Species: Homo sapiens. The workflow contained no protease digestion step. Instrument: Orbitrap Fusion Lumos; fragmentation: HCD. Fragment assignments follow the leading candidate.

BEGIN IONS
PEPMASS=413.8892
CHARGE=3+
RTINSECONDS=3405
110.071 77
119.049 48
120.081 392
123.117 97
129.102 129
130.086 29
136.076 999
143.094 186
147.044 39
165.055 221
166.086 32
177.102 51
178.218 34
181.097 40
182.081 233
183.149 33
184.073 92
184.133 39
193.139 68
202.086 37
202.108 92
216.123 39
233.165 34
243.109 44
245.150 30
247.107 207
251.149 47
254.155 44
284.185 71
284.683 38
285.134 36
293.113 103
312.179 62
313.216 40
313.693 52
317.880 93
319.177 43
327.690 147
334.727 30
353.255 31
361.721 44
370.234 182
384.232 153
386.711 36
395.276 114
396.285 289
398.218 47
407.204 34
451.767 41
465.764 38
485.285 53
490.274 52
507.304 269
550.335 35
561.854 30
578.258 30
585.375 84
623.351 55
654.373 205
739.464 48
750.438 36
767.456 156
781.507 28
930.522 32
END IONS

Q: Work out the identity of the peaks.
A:
immonium Y 136.076
b2-H2O(2+) 120.081
b4 507.304
y1 182.081
b5 654.373
b6 767.456
b6(2+) 384.232
b5(2+) 327.690
y2-NH3 293.113
immonium H 110.071
b4-NH3 490.274
a6 739.464
internal-IH 251.149
internal-IHF 398.218
b4(2+) 254.155
b5-NH3(2+) 319.177
b7(2+) 465.764
internal-HF 285.134
b7 930.522
b4-H2O(2+) 245.150

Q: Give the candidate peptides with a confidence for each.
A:
- KQIHFLYQY (0.99)

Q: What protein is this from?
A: Cytoplasmic dynein 1 heavy chain 1 (DYNC1H1, Q14204), residues 3819 to 3827.

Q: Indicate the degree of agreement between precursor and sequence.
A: The deviation from the calculated m/z of 413.8889 is +0.8 ppm.

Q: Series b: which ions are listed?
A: b4, b5, b6 and b7.

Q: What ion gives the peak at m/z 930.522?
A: It is b7 at m/z 930.522: the first 7 residues (KQIHFLY), charge 1+.